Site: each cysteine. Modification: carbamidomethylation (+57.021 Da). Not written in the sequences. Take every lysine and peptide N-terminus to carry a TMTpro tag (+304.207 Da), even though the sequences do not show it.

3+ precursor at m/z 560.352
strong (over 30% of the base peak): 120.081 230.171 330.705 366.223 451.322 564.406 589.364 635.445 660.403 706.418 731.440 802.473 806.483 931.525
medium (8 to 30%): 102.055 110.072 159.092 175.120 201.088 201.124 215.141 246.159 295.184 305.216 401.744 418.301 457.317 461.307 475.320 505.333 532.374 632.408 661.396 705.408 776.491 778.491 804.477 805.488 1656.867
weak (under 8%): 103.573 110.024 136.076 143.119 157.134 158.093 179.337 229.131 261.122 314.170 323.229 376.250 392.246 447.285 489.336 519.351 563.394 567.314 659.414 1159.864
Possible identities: {"LGNAAAELAIK": 0.99}
PTMs: only the fixed ones
Backbone bonds with an ion: 10 of 10
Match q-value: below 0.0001
Observed mass: 1678.034 Da
Ion assignments:
102.06 imm. E
201.09 AE internal
305.22 intact tag
314.17 AEL internal
418.30 b1
451.32 y1
475.32 b2
564.41 y2
589.36 b3
632.41 a4
635.45 y3
660.40 b4
731.44 b5
802.47 b6
931.53 b7

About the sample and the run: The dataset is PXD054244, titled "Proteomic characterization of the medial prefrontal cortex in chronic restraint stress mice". The sample derives from Mus musculus. Recorded for this sample: material: medial prefrontal cortex. Proteins were cut into peptides with trypsin. These spectra were measured on Orbitrap Fusion Lumos.